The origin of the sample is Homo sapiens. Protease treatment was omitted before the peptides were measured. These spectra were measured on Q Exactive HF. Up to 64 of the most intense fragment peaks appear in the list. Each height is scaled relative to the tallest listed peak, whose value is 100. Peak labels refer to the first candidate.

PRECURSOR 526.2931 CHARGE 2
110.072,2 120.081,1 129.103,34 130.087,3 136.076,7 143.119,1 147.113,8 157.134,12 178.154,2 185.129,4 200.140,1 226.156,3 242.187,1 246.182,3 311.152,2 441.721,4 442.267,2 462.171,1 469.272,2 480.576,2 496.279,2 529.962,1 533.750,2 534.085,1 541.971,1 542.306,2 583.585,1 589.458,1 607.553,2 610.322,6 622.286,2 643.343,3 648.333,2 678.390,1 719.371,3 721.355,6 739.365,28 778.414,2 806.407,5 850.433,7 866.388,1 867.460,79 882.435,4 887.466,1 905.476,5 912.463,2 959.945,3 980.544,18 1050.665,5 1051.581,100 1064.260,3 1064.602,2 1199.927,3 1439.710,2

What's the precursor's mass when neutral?
Computed: 1050.572 Da. Method: (m/z − 1.00728) × 2.

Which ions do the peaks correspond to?
- 147.11: y1 +K
- 246.18: y2 +V
- 496.28: y4 +SY
- 610.32: y5 +N
- 739.37: y6 +E
- 867.46: y7 +K
- 980.54: y8 +L
- 185.13: b2 +AL
- 442.27: b4 +KE
- 643.34: b6 +NS
- 806.41: b7 +Y
- 905.48: b8 +V
- 129.10: y1-H2O
- 130.09: y1-NH3
- 721.36: y6-H2O
- 850.43: y7-NH3
- 887.47: b8-H2O
- 157.13: a2
- 778.41: a7
- 1051.58: prec
- 242.19: int LK
- 136.08: immonium Y

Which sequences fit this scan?
ALKENSYVK (secure)

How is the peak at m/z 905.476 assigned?
That's b8 at m/z 905.476, in other words the first 8 residues (ALKENSYV), charge 1+.

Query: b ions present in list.
b2, b4, b6, b7 and b8.